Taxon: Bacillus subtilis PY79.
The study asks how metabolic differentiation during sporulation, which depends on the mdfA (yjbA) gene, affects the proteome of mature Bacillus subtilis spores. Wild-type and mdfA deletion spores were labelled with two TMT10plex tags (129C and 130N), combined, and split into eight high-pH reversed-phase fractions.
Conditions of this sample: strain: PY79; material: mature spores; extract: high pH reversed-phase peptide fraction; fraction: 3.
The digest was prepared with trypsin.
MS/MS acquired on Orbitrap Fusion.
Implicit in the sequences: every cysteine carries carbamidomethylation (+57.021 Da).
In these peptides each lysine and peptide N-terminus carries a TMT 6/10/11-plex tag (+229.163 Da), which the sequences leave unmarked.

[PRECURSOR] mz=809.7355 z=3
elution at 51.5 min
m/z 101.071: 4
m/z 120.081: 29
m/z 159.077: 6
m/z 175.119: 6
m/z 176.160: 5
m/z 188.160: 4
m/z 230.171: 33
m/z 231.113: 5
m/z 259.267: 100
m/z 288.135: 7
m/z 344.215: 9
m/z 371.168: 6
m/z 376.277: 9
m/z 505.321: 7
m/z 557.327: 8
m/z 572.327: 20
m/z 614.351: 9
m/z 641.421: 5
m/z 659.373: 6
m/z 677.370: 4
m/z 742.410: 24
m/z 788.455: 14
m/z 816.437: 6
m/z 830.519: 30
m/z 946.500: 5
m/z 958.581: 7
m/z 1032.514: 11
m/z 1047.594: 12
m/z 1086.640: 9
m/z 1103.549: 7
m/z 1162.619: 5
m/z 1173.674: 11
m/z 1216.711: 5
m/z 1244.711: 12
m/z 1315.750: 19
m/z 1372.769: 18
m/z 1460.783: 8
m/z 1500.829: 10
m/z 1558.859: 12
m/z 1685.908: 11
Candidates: {"AAGQGQFGTEFASETDAQQVR": 0.80}
Precursor neutral mass: 2426.185 Da
Peak assignments:
101.07 → immonium Q
120.08 → immonium F
175.12 → y1
230.17 → tag ion
557.33 → b4
614.35 → b5
742.41 → b6
946.50 → b8